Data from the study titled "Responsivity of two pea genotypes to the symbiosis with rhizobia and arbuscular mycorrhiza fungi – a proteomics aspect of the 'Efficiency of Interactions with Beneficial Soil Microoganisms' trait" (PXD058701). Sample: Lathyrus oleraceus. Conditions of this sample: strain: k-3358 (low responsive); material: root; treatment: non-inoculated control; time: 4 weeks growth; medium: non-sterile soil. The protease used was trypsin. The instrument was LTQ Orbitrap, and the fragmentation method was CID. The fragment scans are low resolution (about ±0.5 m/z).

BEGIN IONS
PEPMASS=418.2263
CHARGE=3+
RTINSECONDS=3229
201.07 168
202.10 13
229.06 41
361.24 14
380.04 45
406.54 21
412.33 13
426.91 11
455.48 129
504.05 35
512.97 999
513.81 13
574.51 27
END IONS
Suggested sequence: DIDGHLLKGER 0.90
Elemental formula: C53H89N17O18 | Monoisotopic mass: 1251.6571 Da | Error: -0.1 ppm | Backbone bonds with an ion: 3 of 10 | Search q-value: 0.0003 | Neutral mass: 1251.657 Da | Residues whose order the peaks leave open: G4-R11
Annotation: 201.07 a2 or b4^2, 229.06 b2, 380.04 y10^3, 455.48 y8^2, 512.97 y9^2